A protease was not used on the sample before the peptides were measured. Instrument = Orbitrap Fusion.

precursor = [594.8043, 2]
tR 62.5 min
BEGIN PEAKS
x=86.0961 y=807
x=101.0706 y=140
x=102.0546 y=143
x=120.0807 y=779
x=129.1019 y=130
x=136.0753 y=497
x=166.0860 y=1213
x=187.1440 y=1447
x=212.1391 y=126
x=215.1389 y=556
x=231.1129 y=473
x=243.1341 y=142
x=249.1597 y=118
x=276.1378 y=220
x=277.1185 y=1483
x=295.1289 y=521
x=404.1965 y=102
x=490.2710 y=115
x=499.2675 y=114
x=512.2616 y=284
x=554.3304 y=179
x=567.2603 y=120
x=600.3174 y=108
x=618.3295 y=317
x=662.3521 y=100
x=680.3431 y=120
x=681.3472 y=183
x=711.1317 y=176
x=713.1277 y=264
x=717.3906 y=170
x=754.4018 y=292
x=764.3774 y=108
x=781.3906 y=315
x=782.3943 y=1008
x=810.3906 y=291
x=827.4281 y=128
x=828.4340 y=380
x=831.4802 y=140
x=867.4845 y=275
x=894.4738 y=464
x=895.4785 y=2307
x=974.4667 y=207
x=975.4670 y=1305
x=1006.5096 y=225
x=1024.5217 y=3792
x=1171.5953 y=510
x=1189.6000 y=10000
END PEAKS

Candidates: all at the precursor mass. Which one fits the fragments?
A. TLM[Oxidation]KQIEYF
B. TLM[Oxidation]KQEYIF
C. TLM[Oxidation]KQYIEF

It's C: TLM[Oxidation]KQYIEF. b and y ions that find a matching peak: 7 for A, 7 for B and 10 for C.

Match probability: 99%
Ions assigned: y_2-18 277.1185; a_2 187.1440; y_1 166.0860; immonium L/I 86.0961; immonium F 120.0807; b_2 215.1389; y_2 295.1289; immonium Y 136.0753; b_7 894.4738; b_5 618.3295; b_6 781.3906; b_8^2+ 512.2616; y_7 974.4667; b_5-64 554.3304; b_6-64 717.3906; immonium E 102.0546; immonium Q 101.0706; y_6 827.4281; int. M[Oxidation]KQY 567.2603; b_4 490.2710; b_5-18 600.3174; int. M[Oxidation]KQ 404.1965